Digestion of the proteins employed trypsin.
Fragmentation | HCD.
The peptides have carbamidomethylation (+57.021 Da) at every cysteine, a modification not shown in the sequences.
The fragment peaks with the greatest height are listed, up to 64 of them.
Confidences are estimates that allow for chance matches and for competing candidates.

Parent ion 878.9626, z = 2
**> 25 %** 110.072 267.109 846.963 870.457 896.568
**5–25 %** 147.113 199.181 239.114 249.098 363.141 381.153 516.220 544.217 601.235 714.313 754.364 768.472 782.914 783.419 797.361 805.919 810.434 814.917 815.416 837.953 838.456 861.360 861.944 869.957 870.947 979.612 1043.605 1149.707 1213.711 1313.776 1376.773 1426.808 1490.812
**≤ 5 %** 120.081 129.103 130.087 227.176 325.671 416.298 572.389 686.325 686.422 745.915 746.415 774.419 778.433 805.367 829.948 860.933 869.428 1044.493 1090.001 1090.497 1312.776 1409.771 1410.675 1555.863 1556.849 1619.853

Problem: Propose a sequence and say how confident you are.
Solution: HENYGLM[Oxidation]PLNGVLRK, probability 99%

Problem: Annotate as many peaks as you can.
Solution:
| m/z | ion |
|---|---|
| 846.963 | parent-CH4SO++ |
| 267.109 | b2 |
| 110.072 | H immonium |
| 896.568 | y8 |
| 870.457 | parent-NH3++ |
| 363.141 | b3-H2O |
| 1490.812 | y13 |
| 239.114 | a2 |
| 544.217 | b4 |
| 1149.707 | y11-CH4SO |
| 869.957 | parent-H2O++ |
| 249.098 | b2-H2O |
| 979.612 | y9-CH4SO |
| 381.153 | b3 |
| 861.360 | b7 |
| 1043.605 | y9 |
| 1213.711 | y11 |
| 1376.773 | y12 |
| 147.113 | y1 |
| 810.434 | y14++ |
| 601.235 | b5 |
| 797.361 | b7-CH4SO |
| 516.220 | a4 |
| 572.389 | y5 |
| 778.433 | y14-CH4SO++ |
| 416.298 | y3 |
| 129.103 | y1-H2O |
| 1312.776 | y12-CH4SO |
| 130.087 | y1-NH3 |
| 1619.853 | y14 |
| 1555.863 | y14-CH4SO |
| 745.915 | y13++ |

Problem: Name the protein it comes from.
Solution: Flavin-containing monooxygenase 3 (FMO3, P31513), residues 266 to 280.

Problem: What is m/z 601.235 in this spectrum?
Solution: At m/z 601.235 the ion is b5, which denotes the first 5 residues (HENYG), charge 1+.

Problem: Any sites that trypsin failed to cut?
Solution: 1 (after R14).